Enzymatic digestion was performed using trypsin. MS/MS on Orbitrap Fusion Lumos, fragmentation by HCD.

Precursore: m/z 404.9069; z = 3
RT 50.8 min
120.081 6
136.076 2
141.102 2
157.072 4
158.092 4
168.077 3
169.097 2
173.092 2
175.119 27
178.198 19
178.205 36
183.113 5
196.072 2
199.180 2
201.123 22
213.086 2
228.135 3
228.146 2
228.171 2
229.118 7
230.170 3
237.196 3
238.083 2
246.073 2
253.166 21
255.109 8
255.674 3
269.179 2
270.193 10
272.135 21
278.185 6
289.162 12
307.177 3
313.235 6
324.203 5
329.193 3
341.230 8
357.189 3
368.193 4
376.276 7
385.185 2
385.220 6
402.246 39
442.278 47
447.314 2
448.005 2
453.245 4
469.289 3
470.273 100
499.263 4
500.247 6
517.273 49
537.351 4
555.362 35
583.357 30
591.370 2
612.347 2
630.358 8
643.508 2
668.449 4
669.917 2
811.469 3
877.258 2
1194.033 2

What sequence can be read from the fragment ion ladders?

With m/z 404.9069 and charge 3+, the precursor has a neutral mass of 1211.699 Da.

The y series goes from the C-terminus, and its starting value is water plus a proton (19.018):
y1 175.119: +156.101 = R
y2 289.162: +114.043 = N
y3 402.246: +113.084 = L/I
y4 517.273: +115.027 = D
y5 630.358: +113.085 = L/I
Difference between MH+ and the last y ion: 582.35 = an unassigned stretch

b fragments, read from the N-terminus, starting with one proton (1.007):
b2 270.193: +269.186 = a mass that would fit L/I + R
b3 341.230: +71.037 = A
b4 470.273: +129.043 = E
b5 583.357: +113.084 = L/I
b7 811.469: +228.112 = a mass that would fit D + L/I, or E + V, or M + P
The gap from the last b ion to the whole peptide (MH+, less water) is 383.23, which corresponds to an unassigned stretch

Partial sequence: [269.186 Da]AELLDLNR. Any L could be I.

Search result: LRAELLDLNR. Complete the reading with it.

269.186 Da is LR, whose residues add up to 269.185.
Calculated mass 1211.699 Da; observed 1211.699 Da.

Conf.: firm, 99%
Fragment matches: b4 470.273 | y4 517.273 | a4 442.278 | y3 402.246 | a5 555.362 | b5 583.357 | y1 175.119 | internal LD-CO 201.123 | b2-NH3 253.166 | y2-NH3 272.135 | y2 289.162 | b2 270.193 | y5 630.358 | b3 341.230 | internal LD 229.118 | y4-NH3 500.247 | a3 313.235 | y3-NH3 385.220 | b3-NH3 324.203 | y4-H2O 499.263 | y1-NH3 158.092 | b4-NH3 453.245 | b7 811.469 | internal RAE 357.189 | internal LN 228.135 | internal RA 228.146 | y5-H2O 612.347